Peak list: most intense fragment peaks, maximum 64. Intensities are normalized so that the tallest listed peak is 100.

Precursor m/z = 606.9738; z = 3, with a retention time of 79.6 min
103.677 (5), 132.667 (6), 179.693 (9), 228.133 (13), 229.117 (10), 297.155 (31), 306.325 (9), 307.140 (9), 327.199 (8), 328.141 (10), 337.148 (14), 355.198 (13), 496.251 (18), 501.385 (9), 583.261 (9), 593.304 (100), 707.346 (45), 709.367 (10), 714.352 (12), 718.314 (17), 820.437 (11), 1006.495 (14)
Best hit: SGPLMDLVDALNPGTYR, 90%
Mods: none; Chemical formula: C79H127N21O26S; Monoisotopic mass: 1817.8982 Da; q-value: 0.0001; Residues whose order the peaks leave open: S1-L4, M5-L7, D9-A10, G14-R17
Fragment assignments: LN internal = 228.133; DL internal = 229.117; y5^2 = 297.155; b4 = 355.198; y4 = 496.251; y5 = 593.304; y6 = 707.346; b7 = 714.352; y7 = 820.437; y9 = 1006.495

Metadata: The material is from Arabidopsis thaliana. Experimental condition: material: seedlings; time: 1 week old; genotype: wild type; treatment: GFP-Trap pull-down; extract: GFP-Trap immunoprecipitate, on-bead digest. The digest was prepared with trypsin. The measurements used Orbitrap Eclipse as the mass spectrometer and HCD for fragmentation.